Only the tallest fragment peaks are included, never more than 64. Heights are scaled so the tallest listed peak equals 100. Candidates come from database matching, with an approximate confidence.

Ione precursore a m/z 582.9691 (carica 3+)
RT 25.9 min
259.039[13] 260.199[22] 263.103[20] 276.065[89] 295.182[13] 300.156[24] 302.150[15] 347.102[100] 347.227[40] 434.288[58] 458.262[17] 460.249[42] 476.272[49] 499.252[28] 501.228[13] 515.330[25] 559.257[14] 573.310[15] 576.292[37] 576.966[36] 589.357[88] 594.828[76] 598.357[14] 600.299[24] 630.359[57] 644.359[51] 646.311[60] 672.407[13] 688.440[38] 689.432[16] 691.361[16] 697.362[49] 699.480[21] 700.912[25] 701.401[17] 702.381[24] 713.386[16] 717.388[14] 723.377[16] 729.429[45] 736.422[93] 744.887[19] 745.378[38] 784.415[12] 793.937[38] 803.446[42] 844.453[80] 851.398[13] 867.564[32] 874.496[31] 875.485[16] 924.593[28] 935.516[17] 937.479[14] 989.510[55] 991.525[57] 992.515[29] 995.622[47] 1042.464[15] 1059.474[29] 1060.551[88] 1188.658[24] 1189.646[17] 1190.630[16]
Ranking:
* C[Carbamidomethyl]DALVKADADVLESIK [0.50]
* C[Carbamidomethyl]DALVKADADVIESIK [0.50]
The sequence fits with Ile and with Leu.
Ions assigned under the best match:
ion	m/z
y2	260.20
b2	276.07
y5++	295.18
internal DAL	300.16
b3	347.10
y3	347.23
y4-H2O	458.26
y4	476.27
b5	559.26
precursor-H2O+++	576.97
y5	589.36
y11++	594.83
y12++	644.36
y13++	700.91
y14++	736.42
y15++	793.94
y7	803.45
y8	874.50
y9	989.51
b10-NH3	1042.46
b10	1059.47
y10	1060.55
y11	1188.66

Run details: Derived from Myxococcus xanthus. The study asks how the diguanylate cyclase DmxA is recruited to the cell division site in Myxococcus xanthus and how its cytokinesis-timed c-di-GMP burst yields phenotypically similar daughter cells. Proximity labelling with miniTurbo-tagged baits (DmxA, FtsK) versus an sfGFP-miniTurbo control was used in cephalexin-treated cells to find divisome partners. Sample conditions: material: cells; treatment: biotin 100 µM and cephalexin 35 µg/ml; time: 4 h; medium: 1% CTT liquid medium; extract: streptavidin enrichment of biotinylated proteins, on-bead tryptic digest. Enzymatic digestion was performed using trypsin. Peptides were fragmented with HCD and the spectra were recorded on Orbitrap Exploris 480.